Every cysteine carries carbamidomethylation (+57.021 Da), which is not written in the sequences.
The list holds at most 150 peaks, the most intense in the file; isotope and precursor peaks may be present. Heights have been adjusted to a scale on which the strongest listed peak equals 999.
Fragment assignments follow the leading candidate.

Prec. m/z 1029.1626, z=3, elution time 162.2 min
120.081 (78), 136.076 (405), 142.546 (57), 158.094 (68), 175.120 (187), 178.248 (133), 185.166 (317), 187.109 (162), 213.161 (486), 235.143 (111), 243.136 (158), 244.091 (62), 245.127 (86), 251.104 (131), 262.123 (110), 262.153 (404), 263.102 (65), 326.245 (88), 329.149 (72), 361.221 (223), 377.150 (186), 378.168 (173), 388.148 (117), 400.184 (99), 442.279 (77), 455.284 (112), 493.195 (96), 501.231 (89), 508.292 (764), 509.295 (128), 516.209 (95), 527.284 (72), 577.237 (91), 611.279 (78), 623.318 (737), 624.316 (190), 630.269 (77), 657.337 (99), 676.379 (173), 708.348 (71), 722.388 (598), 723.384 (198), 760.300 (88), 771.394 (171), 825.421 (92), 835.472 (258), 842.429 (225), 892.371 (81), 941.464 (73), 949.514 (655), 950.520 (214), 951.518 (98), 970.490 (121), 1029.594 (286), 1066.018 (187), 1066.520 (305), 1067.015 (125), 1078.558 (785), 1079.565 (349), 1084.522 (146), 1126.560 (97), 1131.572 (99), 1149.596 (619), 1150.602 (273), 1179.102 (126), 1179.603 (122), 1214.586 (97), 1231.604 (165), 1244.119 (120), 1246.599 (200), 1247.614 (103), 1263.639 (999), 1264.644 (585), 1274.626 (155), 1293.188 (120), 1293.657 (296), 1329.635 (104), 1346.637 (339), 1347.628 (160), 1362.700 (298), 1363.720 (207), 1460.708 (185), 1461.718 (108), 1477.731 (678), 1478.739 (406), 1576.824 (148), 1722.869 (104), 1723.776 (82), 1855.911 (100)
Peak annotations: {"175.120": "y(1)", "262.153": "y(2)", "361.221": "y(3)", "508.292": "y(4)", "623.318": "y(5)", "722.388": "y(6)", "835.472": "y(7)", "949.514": "y(8)", "1078.558": "y(9)", "1149.596": "y(10)", "1263.639": "y(11)", "1362.700": "y(12)", "1477.731": "y(13)", "213.161": "b(2)", "326.245": "b(3)", "455.284": "b(4)", "771.394": "b(7)", "842.429": "b(8)", "970.490": "b(9)", "1084.522": "b(10)", "1231.604": "b(11)", "1346.637": "b(12)", "1723.776": "b(15)", "158.094": "y(1)-NH3", "245.127": "y(2)-NH3", "1460.708": "y(13)-NH3", "1066.520": "b(10)-H2O", "1214.586": "b(11)-NH3", "185.166": "a(2)", "187.109": "int(VS)", "243.136": "int(IE)", "263.102": "int(FD)", "329.149": "int(DVN)", "377.150": "int(NFD)", "378.168": "int(DYV)", "388.148": "int(SDNA)", "400.184": "int(DVNA)", "493.195": "int(DYVD)", "120.081": "immonium F", "136.076": "immonium Y", "509.295": "y(4) isotope", "624.316": "y(5) isotope", "950.520": "y(8) isotope", "951.518": "y(8) 2nd isotope", "1079.565": "y(9) isotope", "1150.602": "y(10) isotope", "1264.644": "y(11) isotope", "1461.718": "y(13)-NH3 isotope", "1478.739": "y(13) isotope"}
Best match: LVIESDNAQNFDYVDVNAENLVDFVSR
Confidence: 99%
Could also be: n/a
Formula: C135H205N35O48
Matched intensity: 74%
Bond coverage: 22 of 26
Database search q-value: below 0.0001
Protein match: Multifunctional protein pyr-1 (pyr-1, Q18990)
Residues: 142-168
Protein's organism: Caenorhabditis elegans

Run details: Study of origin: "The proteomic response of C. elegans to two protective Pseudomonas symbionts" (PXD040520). Sample organism: Caenorhabditis elegans. Experimental condition: material: whole body; genotype: wild type; treatment: Pseudomonas lurida MYb11; time: 12 h post L4 (young adult); medium: peptone-free medium plates. Digestion protease: trypsin. Instrument: Orbitrap Fusion Lumos, HCD.